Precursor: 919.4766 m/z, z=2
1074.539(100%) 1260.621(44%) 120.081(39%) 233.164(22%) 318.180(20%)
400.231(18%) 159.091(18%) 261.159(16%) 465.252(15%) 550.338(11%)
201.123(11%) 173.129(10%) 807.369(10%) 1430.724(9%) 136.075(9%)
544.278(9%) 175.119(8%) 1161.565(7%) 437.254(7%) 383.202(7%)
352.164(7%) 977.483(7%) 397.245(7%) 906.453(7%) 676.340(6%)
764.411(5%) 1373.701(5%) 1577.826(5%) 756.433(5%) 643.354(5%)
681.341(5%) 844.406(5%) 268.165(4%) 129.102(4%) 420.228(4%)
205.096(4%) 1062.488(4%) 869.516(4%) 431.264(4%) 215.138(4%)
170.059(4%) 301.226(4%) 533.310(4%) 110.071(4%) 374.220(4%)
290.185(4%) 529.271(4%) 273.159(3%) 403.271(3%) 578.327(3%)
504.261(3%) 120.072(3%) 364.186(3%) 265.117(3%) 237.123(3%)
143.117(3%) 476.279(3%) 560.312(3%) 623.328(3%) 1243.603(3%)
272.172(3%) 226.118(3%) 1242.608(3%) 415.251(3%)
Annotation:
imm F	120.081
imm W	159.091
y1	175.119
internal-FG	205.096
internal-PQ	226.118
a2	233.164
b2	261.159
internal-PAV	268.165
internal-LFG	318.180
y3-NH3	383.202
y3	400.231
internal-LFGI	431.264
a4	437.254
b4	465.252
internal-FGIW	504.261
y4	529.271
a5	550.338
b5	578.327
y5	676.340
b6	764.411
y7	906.453
y8	977.483
y9	1074.539
y10-H2O	1242.608
y10-NH3	1243.603
y10	1260.621
y11	1373.701
y12	1430.724
First choice: FLFGIWPAVMFEPQR (99%)
Mods: none
Molecular formula: C91H128N20O19S
Monoisotopic mass: 1836.9385 Da
Error: +0.1 ppm
Bonds covered: 11 of 14
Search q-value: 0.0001
Species: Mus musculus
Residues whose order the peaks leave open: F1-L2, V9-M10, P13-Q14

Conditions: The sample material stems from Mus musculus. Label-free quantitative proteomics of integral membrane fractions from brain and other organs of adult wild-type mice, used to compare the abundance of calcium transport systems (PMCA, NCX, SERCA) across tissues. There is one run per tissue. Protein cleavage by trypsin.